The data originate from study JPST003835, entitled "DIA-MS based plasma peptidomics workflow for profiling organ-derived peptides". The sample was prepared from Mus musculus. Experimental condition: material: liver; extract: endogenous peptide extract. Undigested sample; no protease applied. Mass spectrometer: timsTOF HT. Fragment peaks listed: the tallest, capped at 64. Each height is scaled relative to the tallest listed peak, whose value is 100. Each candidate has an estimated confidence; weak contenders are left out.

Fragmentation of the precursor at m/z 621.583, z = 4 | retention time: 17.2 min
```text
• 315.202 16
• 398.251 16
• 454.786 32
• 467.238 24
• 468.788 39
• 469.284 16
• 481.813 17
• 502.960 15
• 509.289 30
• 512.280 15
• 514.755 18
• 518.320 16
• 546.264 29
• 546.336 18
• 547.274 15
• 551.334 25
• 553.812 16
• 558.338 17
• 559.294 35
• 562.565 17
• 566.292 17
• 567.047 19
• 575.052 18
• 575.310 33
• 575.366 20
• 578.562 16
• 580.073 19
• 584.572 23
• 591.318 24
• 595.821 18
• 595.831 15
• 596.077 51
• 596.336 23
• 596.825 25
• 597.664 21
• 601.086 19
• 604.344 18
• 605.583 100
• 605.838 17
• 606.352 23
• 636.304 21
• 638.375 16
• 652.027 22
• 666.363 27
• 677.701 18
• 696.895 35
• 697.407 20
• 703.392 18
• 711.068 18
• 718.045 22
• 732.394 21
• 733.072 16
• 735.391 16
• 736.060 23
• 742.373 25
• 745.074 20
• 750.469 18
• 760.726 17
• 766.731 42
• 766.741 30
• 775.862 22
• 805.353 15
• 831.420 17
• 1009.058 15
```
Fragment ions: 805.35 y7; 546.26 y10²⁺; 575.05 y21⁴⁺; 315.20 b3; 468.79 b9²⁺; 518.32 b10²⁺; 696.90 b13²⁺; 652.03 b18³⁺; 605.58 parent-CH4SO⁴⁺; 605.84 parent-CH4SO⁴⁺ iso1
Sequence: SVKAKTAHIVLEDGTKM(ox)KGYSFG
Chance of being right: 90%
Modifications: oxidation on M17
Molecular formula: C110H179N29O34S
Explained intensity: 21%
Backbone bonds with an ion: 7 of 22
Protein match: Carbamoyl-phosphate synthase [ammonia], mitochondrial (Cps1, Q8C196)
Location: 40-62
Species: Mus musculus